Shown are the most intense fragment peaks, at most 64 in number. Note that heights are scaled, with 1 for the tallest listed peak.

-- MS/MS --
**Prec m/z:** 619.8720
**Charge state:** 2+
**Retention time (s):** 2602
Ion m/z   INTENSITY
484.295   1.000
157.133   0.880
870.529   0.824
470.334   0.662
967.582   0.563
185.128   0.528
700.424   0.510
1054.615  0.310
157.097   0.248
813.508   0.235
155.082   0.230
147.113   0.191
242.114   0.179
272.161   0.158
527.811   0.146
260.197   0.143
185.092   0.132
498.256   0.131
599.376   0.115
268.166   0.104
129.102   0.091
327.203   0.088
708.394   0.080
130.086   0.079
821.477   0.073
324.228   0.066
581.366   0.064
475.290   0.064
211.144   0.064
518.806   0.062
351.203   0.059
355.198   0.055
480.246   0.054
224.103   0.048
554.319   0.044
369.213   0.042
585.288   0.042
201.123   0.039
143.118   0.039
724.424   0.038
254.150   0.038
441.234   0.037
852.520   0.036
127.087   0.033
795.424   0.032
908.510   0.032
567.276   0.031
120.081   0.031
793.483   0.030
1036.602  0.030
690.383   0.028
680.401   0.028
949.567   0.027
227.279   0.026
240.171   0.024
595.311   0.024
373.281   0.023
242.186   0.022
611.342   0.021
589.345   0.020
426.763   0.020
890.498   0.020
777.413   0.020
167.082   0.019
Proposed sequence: AISPGLTEPLLK [99%]
Modified residues: none | Monoisotopic mass: 1237.7282 Da | Precursor error: +1.0 ppm | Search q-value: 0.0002 | Neutral mass: 1237.729 Da | Specificity: one end was not made by the enzyme | Residues the ladder does not order: A1-I2
Fragment ions: 127.087 int PG-28, 129.102 y1-18, 130.086 y1-17, 147.113 y1, 155.082 int PG, 157.097 int SP-28, 157.133 a2, 167.082 int SP-18, 185.092 int SP, 185.128 b2, 201.123 int IS, 211.144 int PL, 224.103 int SPG-18, 242.114 int SPG, 242.186 y2-18, 254.150 b3-18, 260.197 y2, 268.166 int PGL, 272.161 b3, 324.228 int PLL, 351.203 b4-18, 355.198 int ISPG, 369.213 b4, 373.281 y3, 426.763 y8-18(2+), 441.234 int LTEP, 470.334 y4, 475.290 y9-18(2+), 484.295 y9(2+), 498.256 int PGLTE, 518.806 y10-18(2+), 527.811 y10(2+), 581.366 y5-18, 595.311 int PGLTEP, 599.376 y5, 700.424 y6, 813.508 y7, 852.520 y8-18, 870.529 y8, 949.567 y9-18, 967.582 y9, 1036.602 y10-18, 1054.615 y10

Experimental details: Digest: trypsin. Fragmented using HCD.